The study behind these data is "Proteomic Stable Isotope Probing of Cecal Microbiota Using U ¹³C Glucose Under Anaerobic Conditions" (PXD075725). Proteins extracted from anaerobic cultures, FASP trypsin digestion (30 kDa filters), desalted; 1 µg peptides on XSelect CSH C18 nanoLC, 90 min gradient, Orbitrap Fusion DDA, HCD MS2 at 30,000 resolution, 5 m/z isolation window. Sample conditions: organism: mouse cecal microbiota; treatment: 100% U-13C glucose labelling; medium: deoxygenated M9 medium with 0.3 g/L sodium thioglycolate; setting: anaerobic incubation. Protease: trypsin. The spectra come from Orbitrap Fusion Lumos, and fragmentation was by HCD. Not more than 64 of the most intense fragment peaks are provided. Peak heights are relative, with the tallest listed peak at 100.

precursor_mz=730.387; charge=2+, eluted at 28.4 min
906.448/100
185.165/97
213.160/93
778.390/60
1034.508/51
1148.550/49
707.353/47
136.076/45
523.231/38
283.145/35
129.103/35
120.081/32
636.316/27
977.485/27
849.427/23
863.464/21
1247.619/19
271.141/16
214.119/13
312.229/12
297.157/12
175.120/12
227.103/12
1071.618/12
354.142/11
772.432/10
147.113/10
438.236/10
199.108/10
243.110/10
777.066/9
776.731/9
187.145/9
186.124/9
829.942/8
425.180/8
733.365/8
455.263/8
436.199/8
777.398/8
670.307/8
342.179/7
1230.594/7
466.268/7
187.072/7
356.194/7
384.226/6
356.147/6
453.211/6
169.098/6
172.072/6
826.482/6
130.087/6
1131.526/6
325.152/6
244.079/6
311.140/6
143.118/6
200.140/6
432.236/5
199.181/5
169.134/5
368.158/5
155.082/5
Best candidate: LVVNGAGAAAISC[Carbamidomethyl]TR, very strong, 99%
Modifications: carbamidomethylation on C13
Molecular formula: C60H106N20O20S
Neutral mass: 1458.759 Da
Matched peaks: 175.120 = y1; 436.199 = y3; 523.231 = y4; 636.316 = y5; 707.353 = y6; 778.390 = y7; 849.427 = y8; 906.448 = y9; 977.485 = y10; 1034.508 = y11; 1148.550 = y12; 1247.619 = y13; 213.160 = b2; 312.229 = b3; 1131.526 = y12-NH3; 1230.594 = y13-NH3; 466.268 = b5-NH3; 185.165 = a2; 172.072 = NG internal; 186.124 = VN-CO internal; 214.119 = VN internal; 243.110 = NGA internal; 271.141 = VNG internal; 342.179 = VNGA internal